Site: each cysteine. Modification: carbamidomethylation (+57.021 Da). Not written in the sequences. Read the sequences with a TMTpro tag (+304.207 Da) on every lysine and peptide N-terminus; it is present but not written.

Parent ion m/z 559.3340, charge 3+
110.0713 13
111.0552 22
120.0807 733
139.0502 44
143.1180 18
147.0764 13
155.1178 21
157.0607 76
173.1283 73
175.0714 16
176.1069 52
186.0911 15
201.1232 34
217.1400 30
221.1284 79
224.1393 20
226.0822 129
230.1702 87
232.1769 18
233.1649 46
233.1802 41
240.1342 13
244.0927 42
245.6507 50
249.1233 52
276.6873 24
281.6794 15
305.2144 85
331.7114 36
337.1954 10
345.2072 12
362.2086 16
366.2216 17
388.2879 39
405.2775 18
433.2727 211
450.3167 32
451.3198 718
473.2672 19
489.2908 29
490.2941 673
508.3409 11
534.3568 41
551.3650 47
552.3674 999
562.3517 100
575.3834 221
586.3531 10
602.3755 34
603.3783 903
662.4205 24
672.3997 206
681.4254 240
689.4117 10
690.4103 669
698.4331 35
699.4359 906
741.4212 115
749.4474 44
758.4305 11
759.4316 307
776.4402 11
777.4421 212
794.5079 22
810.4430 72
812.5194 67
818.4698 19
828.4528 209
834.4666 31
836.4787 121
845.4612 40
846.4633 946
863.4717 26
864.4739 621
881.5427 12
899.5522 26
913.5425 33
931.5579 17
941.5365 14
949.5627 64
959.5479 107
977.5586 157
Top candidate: QGLSSSIFTK
Probability correct: 99%
Calculated mass: 1674.9802 Da
Mass error: +0.0 ppm
Explained intensity: 85%
Backbone bonds with an ion: 9 of 9
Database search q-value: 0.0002
Protein: Alpha-aminoadipic semialdehyde dehydrogenase (Aldh7a1, Q64057)
Protein positions: 453-462
Organism: Rattus norvegicus
Precursor neutral mass: 1674.980 Da
Order not shown by the fragments: none
Explained peaks:
- y1, 451.3198
- y2, 552.3674
- y2++, 276.6873
- y3, 699.4359
- y4, 812.5194
- y5, 899.5522
- b1, 433.2727
- b2, 490.2941
- b3, 603.3783
- b4, 690.4103
- b5, 777.4421
- b6, 864.4739
- b7, 977.5586
- y2-H2O, 534.3568
- y3-H2O, 681.4254
- y4-H2O, 794.5079
- y5-H2O, 881.5427
- b2-NH3, 473.2672
- b3-NH3, 586.3531
- b4-H2O, 672.3997
- b5-H2O, 759.4316
- b6-H2O, 846.4633
- b7-H2O, 959.5479
- a1, 405.2775
- a3, 575.3834
- a5, 749.4474
- a6, 836.4787
- a7, 949.5627
- int. SS-CO, 147.0764
- int. SS-H2O, 157.0607
- int. LS-CO, 173.1283
- int. SS, 175.0714
- int. LS, 201.1232
- int. FT-CO, 221.1284
- int. FT, 249.1233
- int. IFT, 362.2086
- imm F, 120.0807
- cleaved tag, 305.2144

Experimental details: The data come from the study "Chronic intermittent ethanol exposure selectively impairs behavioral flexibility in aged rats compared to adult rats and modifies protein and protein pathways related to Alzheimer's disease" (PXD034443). The analysed material came from Rattus norvegicus. Experimental condition: material: hippocampus; time: young adult (8 weeks old at start); tmt mix: ethanol gavage and water gavage rats; fraction: 16. Proteins were proteolysed with trypsin. Measured on Q Exactive HF.